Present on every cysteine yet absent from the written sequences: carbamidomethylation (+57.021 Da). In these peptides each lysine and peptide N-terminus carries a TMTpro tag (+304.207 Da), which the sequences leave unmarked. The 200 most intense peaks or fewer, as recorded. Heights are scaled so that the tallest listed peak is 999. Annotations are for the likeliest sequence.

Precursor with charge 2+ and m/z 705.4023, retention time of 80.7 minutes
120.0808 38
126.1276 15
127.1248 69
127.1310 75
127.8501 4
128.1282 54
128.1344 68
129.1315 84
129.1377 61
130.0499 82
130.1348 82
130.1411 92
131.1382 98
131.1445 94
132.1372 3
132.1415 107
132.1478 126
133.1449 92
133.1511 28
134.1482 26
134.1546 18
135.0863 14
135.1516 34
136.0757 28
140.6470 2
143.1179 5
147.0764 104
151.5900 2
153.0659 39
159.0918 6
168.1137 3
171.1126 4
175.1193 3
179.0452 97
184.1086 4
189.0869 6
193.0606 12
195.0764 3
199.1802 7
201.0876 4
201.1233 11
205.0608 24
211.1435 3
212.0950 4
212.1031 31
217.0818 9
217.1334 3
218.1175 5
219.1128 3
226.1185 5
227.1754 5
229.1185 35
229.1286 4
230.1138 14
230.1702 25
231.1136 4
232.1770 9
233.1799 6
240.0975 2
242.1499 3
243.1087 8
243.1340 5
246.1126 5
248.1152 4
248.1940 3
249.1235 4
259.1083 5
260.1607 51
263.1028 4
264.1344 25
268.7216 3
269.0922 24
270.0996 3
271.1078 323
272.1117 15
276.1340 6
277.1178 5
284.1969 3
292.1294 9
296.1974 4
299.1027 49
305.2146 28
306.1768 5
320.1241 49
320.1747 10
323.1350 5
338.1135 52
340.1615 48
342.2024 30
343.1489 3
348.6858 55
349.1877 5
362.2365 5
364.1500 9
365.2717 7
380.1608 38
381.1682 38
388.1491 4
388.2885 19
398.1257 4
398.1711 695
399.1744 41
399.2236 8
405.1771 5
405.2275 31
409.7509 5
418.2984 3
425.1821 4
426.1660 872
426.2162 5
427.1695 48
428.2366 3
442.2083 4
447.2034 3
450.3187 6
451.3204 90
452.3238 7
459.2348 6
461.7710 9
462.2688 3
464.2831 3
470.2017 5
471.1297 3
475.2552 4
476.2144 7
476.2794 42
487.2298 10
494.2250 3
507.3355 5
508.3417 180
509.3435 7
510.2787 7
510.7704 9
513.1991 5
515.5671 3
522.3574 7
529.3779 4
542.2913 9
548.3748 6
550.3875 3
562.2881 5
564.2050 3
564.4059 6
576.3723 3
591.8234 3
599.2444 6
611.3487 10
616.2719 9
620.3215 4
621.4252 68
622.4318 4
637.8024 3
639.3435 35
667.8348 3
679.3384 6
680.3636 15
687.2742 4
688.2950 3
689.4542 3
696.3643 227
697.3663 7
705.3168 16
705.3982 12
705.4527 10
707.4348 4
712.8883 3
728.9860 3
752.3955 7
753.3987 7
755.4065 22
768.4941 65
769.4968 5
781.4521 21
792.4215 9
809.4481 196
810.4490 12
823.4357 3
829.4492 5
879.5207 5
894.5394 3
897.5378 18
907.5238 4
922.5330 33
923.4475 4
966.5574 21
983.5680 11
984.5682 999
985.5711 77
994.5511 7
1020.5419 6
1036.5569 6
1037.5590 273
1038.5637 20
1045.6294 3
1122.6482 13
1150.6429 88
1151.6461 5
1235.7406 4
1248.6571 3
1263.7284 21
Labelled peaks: 126.1276 (reporter ion), 127.1248 (reporter ion), 127.1310 (reporter ion), 128.1282 (reporter ion), 128.1344 (reporter ion), 129.1315 (reporter ion), 129.1377 (reporter ion), 130.1348 (reporter ion), 130.1411 (reporter ion), 131.1382 (reporter ion), 131.1445 (reporter ion), 132.1372 (reporter ion), 132.1415 (reporter ion), 132.1478 (reporter ion), 133.1449 (reporter ion), 133.1511 (reporter ion), 134.1482 (reporter ion), 134.1546 (reporter ion), 135.1516 (reporter ion), 136.0757 (immonium Y), 147.0764 (y(1)), 242.1499 (y(2)-H2O), 243.1340 (y(2)-NH3), 260.1607 (y(2)), 284.1969 (internal GLL), 305.2146 (intact tag), 342.2024 (internal LLD), 362.2365 (b(1)), 399.2236 (internal GLLD), 476.2794 (b(2)), 611.3487 (a(3)), 639.3435 (b(3)), 679.3384 (b(4)-NH3), 696.3643 (b(4)), 697.3663 (b(4) 13C), 705.3982 (p²⁺), 781.4521 (a(5)), 792.4215 (b(5)-NH3), 809.4481 (b(5)), 810.4490 (b(5) 13C), 894.5394 (a(6)), 922.5330 (b(6)), 1020.5419 (b(7)-NH3), 1037.5590 (b(7)), 1038.5637 (b(7) 13C), 1122.6482 (a(8)), 1150.6429 (b(8)), 1151.6461 (b(8) 13C), 1235.7406 (a(9)), 1263.7284 (b(9))
Candidate peptides:
* GNYGLLDLIQ	secure, 99%
Mods: only the fixed ones
Chemical formula: C58[13C]7H105N13[15N]2O19
Backbone bonds with an ion: 9 of 9
Source protein: Neuroligin-1 (Nlgn1, Q99K10)
Location: 247-256
Protein's organism: Mus musculus
Precursor neutral mass: 1408.790 Da
Cleavage: one end was not made by the enzyme
Order not shown by the fragments: none

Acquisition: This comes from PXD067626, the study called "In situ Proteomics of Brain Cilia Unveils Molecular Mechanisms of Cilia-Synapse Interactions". The sample material stems from Mus musculus. Recorded for this sample: extract: streptavidin-enriched biotinylated proteins; fraction: fraction 6. Peptides were generated by digestion with trypsin. Fragmentation technique: HCD.